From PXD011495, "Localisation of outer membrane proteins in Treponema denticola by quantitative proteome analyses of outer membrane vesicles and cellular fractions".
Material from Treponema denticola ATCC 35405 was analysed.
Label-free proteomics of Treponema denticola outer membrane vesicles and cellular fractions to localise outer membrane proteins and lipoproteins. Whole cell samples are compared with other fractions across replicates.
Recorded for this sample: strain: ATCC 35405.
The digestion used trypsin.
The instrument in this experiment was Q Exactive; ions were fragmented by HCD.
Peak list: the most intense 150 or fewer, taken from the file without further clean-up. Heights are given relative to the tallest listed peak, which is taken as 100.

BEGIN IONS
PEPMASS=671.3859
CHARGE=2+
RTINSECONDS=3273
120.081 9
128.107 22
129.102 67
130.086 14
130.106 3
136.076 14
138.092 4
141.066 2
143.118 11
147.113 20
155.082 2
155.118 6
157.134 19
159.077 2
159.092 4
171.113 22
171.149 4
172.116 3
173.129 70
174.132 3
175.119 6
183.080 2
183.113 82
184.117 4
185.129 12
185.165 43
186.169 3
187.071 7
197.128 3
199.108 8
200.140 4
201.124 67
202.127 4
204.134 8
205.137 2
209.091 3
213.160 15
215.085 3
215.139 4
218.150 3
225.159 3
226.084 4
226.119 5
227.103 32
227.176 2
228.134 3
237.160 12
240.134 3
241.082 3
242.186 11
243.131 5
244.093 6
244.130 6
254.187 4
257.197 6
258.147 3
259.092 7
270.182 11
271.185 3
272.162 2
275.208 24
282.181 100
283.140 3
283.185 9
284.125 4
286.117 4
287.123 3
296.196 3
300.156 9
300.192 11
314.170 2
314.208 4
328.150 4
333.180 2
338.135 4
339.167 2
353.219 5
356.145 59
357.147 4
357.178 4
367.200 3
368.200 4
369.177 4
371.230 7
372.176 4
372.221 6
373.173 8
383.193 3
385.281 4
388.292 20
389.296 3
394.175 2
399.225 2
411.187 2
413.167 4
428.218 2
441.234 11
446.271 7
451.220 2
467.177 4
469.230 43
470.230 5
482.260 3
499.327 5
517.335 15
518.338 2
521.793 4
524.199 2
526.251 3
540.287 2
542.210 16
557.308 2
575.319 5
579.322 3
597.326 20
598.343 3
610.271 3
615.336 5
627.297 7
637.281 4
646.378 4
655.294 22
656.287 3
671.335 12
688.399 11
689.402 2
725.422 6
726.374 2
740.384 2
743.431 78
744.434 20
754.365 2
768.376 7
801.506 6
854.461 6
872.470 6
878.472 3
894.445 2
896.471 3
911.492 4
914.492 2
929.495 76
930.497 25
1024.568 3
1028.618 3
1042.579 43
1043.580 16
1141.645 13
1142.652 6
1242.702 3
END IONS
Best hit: VTVIGEPEELKK [99%]
PTMs: none
Bond coverage: 11 of 11
Protein: glutamate formimidoyltransferase (TDE_0296, Q73QZ7)
Taxon: Treponema denticola
Termini: one end was not made by the enzyme
Stretches of unproven order: none
What each peak is:
147.113  y1
275.208  y2
388.292  y3
517.335  y4
646.378  y5
743.431  y6
372.221  y6++
872.470  y7
929.495  y8
1042.579  y9
521.793  y9++
1141.645  y10
1242.702  y11
201.124  b2
300.192  b3
129.102  y1-H2O
130.086  y1-NH3
257.197  y2-H2O
499.327  y4-H2O
725.422  y6-H2O
854.461  y7-H2O
911.492  y8-H2O
1024.568  y9-H2O
183.113  b2-H2O
282.181  b3-H2O
173.129  a2
143.118  int IG-CO
159.077  int GE-CO
171.113  int IG
185.165  int VI-CO
187.071  int GE
199.108  int EP-CO
209.091  int EP-H2O
213.160  int VI
227.103  int EP
241.082  int EE-H2O
242.186  int LK
259.092  int EE
270.182  int VIG
284.125  int GEP
296.196  int TVI-H2O
300.156  int IGE
314.208  int TVI
338.135  int EPE-H2O
353.219  int ELK-H2O
356.145  int EPE
371.230  int ELK
372.176  int EEL
399.225  int VIGE
413.167  int GEPE
469.230  int PEEL
597.326  int PEELK
130.106  y1-H2O isotope
172.116  int IG isotope
174.132  a2 isotope
184.117  b2-H2O isotope
186.169  int VI-CO isotope
202.127  b2 isotope
271.185  int VIG isotope
283.185  b3-H2O isotope
357.147  int EPE isotope
389.296  y3 isotope
470.230  int PEEL isotope
518.338  y4 isotope
744.434  y6 isotope
930.497  y8 isotope
1043.580  y9 isotope
1142.652  y10 isotope